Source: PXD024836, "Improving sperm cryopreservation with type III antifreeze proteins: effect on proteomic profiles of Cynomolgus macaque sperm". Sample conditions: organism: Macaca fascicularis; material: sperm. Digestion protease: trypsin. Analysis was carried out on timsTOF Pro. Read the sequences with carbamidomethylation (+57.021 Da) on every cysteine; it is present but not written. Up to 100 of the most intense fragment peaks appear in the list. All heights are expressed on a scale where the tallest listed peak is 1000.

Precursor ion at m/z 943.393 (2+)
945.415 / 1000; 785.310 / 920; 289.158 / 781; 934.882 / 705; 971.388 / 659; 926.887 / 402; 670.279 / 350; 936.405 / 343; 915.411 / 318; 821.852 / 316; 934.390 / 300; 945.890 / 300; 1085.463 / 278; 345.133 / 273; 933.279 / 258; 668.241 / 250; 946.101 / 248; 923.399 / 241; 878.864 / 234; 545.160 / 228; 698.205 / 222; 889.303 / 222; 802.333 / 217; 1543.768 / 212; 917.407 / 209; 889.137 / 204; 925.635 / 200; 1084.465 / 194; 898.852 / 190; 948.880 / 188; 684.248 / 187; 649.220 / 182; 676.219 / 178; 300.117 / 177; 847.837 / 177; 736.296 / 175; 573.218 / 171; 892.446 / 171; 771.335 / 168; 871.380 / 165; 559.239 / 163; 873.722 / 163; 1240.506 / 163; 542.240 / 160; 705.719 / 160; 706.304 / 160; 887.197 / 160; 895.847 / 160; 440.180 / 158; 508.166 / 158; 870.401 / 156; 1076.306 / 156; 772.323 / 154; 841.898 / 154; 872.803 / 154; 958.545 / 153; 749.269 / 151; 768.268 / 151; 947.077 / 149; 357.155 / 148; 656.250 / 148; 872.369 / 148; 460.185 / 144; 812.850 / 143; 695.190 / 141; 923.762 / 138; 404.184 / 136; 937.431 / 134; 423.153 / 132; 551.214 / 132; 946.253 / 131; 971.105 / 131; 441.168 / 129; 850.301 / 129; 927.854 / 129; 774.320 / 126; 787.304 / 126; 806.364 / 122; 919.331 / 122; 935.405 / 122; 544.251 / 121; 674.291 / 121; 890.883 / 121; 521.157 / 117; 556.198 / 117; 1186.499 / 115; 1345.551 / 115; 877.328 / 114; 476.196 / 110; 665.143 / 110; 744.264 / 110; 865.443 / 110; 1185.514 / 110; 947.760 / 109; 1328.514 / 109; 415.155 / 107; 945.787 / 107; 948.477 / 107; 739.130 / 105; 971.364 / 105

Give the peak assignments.
y2 +NR (289.158); y3 +D (404.184); y5 +EH (670.279); y6 +D (785.310); y7 +W (971.388); y8 +I (1084.465); y9 +T (1185.514); y12(2+) +NNQ (771.335); y13(2+) +T (821.852); b3 +NET (345.133); b5 +NN (573.218); b7 +QT (802.333); b8 +I (915.411); b11 +WDE (1345.551); y13-H2O(2+) (812.850); b4-H2O (441.168); b5-NH3 (556.198); b6-NH3 (684.248); b11-NH3 (1328.514); b14-NH3(2+) (847.837); precursor-H2O(2+) (934.390); precursor-NH3(2+) (934.882)

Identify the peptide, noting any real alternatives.
NETNNQTIWDEHDNR (prob. 99%)